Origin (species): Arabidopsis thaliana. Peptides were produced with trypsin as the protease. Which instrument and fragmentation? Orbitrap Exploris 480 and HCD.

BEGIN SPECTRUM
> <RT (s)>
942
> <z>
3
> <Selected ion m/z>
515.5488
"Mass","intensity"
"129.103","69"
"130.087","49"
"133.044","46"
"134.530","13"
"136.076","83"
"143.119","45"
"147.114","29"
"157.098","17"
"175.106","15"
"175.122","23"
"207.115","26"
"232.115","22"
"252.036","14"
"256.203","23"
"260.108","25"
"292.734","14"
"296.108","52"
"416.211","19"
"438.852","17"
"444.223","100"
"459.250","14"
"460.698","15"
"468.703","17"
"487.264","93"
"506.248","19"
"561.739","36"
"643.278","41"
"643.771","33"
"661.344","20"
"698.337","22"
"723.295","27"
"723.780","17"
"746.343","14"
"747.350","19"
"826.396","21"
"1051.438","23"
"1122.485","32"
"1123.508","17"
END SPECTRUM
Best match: VC[Carbamidomethyl]YADC[Carbamidomethyl]DRPTC[Carbamidomethyl]K
Chance of being right: 99%
PTMs: carbamidomethylation on C2, carbamidomethylation on C6 and carbamidomethylation on C11
Elemental formula: C61H97N19O22S3
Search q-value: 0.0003
Precursor neutral mass: 1543.625 Da
Ions assigned:
mz,ion
129.103,y1-18
130.087,y1-17
133.044,immonium C(cam)
136.076,immonium Y
147.114,y1
232.115,a2
260.108,b2
468.703,y7^2
561.739,y9^2
643.278,y10^2
661.344,y5
723.295,y11^2
1051.438,y8
1122.485,y9